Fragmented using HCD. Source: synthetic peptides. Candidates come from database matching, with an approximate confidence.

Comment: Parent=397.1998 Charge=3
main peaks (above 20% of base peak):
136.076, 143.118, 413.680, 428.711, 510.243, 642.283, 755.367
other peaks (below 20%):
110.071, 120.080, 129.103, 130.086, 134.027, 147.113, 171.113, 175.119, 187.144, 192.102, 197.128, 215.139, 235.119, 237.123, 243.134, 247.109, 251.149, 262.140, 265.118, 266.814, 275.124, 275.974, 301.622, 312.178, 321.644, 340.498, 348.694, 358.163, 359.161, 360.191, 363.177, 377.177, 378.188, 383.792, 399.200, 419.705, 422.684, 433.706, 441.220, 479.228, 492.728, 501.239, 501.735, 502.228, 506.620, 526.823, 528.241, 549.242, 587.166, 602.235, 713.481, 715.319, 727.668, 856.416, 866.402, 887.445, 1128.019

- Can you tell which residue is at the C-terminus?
  Lysine (K).

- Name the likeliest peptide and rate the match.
  GIYTLNEHDK
Assignment confidence: 99%
Not ruled out: none in contention

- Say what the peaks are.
  imm. H = 110.071; y1-18 = 129.103; y1-17 = 130.086; imm. Y = 136.076; a2 = 143.118; y1 = 147.113; b2 = 171.113; TL-28 internal = 187.144; TL-18 internal = 197.128; TL internal = 215.139; YT-28 internal = 237.123; YT-18 internal = 247.109; y2 = 262.140; YT internal = 265.118; y5^2 = 321.644; y8^3 = 340.498; y6^2 = 378.188; y3 = 399.200; y7-18^2 = 419.705; y7^2 = 428.711; y8-18^2 = 501.239; y8-17^2 = 501.735; y8^2 = 510.243; y4 = 528.241; y5 = 642.283; y6 = 755.367; y7 = 856.416